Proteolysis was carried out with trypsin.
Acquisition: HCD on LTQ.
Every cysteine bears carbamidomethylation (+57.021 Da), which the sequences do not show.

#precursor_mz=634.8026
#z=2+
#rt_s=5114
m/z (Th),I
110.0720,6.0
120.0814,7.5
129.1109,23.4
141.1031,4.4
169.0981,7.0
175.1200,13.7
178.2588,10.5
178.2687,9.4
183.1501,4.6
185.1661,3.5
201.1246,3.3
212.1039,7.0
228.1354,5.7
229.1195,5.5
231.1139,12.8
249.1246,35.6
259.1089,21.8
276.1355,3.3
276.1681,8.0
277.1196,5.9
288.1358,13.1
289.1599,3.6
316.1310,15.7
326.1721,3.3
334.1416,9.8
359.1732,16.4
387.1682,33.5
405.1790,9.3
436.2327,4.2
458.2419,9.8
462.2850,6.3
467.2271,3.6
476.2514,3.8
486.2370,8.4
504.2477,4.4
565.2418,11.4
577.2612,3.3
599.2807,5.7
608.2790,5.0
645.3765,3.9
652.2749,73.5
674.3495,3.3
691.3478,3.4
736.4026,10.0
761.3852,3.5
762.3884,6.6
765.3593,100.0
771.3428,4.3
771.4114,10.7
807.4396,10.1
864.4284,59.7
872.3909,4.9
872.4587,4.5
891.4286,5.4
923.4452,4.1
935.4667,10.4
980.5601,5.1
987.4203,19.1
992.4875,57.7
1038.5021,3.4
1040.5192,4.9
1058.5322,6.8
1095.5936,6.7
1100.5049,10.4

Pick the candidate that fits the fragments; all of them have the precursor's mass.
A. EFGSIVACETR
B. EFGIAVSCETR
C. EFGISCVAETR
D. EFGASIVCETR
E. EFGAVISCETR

Candidate E.

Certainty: 99%
Peak labels: Imm-F at 120.0814; y1 at 175.1200; internal-IS at 201.1246; internal-GAV at 228.1354; a2 at 249.1246; b2-H2O at 259.1089; internal-FGA at 276.1355; y2 at 276.1681; b2 at 277.1196; b3-H2O at 316.1310; b3 at 334.1416; b4-H2O at 387.1682; b4 at 405.1790; a5 at 476.2514; b5-H2O at 486.2370; b5 at 504.2477; y4 at 565.2418; y5 at 652.2749; y6 at 765.3593; y7 at 864.4284; y8 at 935.4667; y9 at 992.4875